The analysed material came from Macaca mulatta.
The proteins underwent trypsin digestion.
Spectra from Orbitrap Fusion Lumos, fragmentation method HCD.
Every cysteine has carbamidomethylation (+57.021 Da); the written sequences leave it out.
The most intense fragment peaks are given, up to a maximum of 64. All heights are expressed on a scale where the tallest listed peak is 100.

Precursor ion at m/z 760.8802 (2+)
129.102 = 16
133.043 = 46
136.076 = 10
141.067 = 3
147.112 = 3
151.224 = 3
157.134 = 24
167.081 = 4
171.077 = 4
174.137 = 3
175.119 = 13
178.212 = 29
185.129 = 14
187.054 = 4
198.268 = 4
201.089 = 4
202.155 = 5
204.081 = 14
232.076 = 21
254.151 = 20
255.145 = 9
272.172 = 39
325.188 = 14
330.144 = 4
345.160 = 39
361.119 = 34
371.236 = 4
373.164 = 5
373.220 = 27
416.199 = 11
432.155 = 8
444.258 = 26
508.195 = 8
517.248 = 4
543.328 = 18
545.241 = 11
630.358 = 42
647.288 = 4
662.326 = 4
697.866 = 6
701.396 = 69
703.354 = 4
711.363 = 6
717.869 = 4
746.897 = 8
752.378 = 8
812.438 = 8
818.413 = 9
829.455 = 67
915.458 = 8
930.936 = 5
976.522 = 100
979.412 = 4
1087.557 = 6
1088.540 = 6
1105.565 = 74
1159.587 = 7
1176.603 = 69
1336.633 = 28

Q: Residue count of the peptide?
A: Number of residues: 14.

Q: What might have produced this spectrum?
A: ALCAEFQASVATPR
Est. probability: 99%

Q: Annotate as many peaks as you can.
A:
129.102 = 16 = n/a
133.043 = 46 = imm. C(cam)
136.076 = 10 = n/a
141.067 = 3 = n/a
147.112 = 3 = n/a
151.224 = 3 = n/a
157.134 = 24 = a2
167.081 = 4 = n/a
171.077 = 4 = n/a
174.137 = 3 = n/a
175.119 = 13 = y1
178.212 = 29 = n/a
185.129 = 14 = b2
187.054 = 4 = n/a
198.268 = 4 = n/a
201.089 = 4 = internal-AE
202.155 = 5 = n/a
204.081 = 14 = internal-CA-28
232.076 = 21 = internal-CA
254.151 = 20 = n/a
255.145 = 9 = y2-17
272.172 = 39 = y2
325.188 = 14 = n/a
330.144 = 4 = n/a
345.160 = 39 = b3
361.119 = 34 = internal-CAE
371.236 = 4 = n/a
373.164 = 5 = n/a
373.220 = 27 = y3
416.199 = 11 = b4
432.155 = 8 = n/a
444.258 = 26 = y4
508.195 = 8 = n/a
517.248 = 4 = a5
543.328 = 18 = y5
545.241 = 11 = b5
630.358 = 42 = y6
647.288 = 4 = n/a
662.326 = 4 = n/a
697.866 = 6 = n/a
701.396 = 69 = y7
703.354 = 4 = n/a
711.363 = 6 = n/a
717.869 = 4 = n/a
746.897 = 8 = n/a
752.378 = 8 = n/a
812.438 = 8 = n/a
818.413 = 9 = n/a
829.455 = 67 = y8
915.458 = 8 = n/a
930.936 = 5 = n/a
976.522 = 100 = y9
979.412 = 4 = n/a
1087.557 = 6 = y10-18
1088.540 = 6 = y10-17
1105.565 = 74 = y10
1159.587 = 7 = y11-17
1176.603 = 69 = y11
1336.633 = 28 = y12

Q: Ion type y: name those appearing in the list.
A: y1, y2, y3, y4, y5, y6, y7, y8, y9, y10, y11 and y12.

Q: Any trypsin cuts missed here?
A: None present.

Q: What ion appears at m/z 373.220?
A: That peak, m/z 373.220, is y3: the last 3 residues (TPR), charge 1+.